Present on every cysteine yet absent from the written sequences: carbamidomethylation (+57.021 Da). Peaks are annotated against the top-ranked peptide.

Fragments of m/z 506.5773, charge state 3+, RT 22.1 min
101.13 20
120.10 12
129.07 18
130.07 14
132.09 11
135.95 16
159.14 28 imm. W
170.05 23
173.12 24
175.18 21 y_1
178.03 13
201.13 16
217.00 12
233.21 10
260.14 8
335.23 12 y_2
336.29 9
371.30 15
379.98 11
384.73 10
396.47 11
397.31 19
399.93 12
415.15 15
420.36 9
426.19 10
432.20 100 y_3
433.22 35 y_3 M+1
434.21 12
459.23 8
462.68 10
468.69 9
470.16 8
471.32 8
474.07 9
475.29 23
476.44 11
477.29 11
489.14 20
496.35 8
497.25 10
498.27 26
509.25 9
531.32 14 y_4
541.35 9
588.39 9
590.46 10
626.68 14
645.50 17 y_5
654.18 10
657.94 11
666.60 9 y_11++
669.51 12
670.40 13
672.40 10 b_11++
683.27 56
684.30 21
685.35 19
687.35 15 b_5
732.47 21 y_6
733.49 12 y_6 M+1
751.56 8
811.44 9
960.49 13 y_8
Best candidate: WENKEVSNVPCR
Confidence in the match: high, 99%
Chemical formula: C64H100N20O21S
Calculated monoisotopic mass: 1516.7093 Da
Precursor mass error: +0.5 ppm
Intensity explained: 30%
Bonds covered: 9 of 11
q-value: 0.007
From protein: Uncharacterized protein (TGME49_212270, S8ETY6)
Residues: 311-322
Precursor neutral mass: 1516.710 Da

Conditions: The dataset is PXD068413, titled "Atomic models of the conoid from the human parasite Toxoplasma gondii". Origin (species): Toxoplasma gondii. Cleavage enzyme: trypsin. Analysis was carried out on Orbitrap Eclipse. Fragment m/z values are accurate only to about 0.5.